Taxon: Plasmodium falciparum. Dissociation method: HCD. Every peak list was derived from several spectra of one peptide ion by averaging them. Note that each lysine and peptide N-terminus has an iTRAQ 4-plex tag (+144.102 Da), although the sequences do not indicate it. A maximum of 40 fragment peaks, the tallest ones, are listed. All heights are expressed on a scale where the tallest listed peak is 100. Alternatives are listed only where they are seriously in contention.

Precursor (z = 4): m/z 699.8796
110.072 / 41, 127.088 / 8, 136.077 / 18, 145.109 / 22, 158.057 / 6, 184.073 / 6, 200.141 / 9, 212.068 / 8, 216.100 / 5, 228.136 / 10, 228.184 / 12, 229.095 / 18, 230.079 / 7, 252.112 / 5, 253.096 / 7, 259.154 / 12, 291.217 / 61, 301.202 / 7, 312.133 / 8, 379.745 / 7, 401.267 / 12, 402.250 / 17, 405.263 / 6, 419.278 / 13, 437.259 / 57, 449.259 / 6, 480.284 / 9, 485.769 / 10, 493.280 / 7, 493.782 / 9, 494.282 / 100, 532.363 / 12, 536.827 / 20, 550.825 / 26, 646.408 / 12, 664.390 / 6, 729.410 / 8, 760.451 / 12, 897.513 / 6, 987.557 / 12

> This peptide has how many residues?
20 residues long.

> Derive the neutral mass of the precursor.
Multiplying (m/z − 1.00728) by 4 gives a neutral mass of 2795.489 Da.

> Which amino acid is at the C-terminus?
Residue: lysine (K).

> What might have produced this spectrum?
NIKNDNIINNTIEDHNNLQK (very strong)

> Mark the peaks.
494.28 = b6^2+, 291.22 = y1, 437.26 = b5^2+, 110.07 = immonium H, 550.83 = b7^2+, 145.11 = intact tag, 229.10 = internal NN, 402.25 = y2-17, 419.28 = y2, 987.56 = b6, 760.45 = y5, 259.15 = b1, 646.41 = y4, 532.36 = y3, 401.27 = y2-18, 485.77 = b6-17^2+, 228.14 = internal NI, 200.14 = internal NI-28, 253.10 = internal DH, 230.08 = internal ND, 379.75 = b4^2+, 449.26 = y6^2+, 664.39 = b9^2+, 897.51 = y6, 252.11 = internal HN, 216.10 = internal NT

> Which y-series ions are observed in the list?
y1, y2, y3, y4, y5 and y6.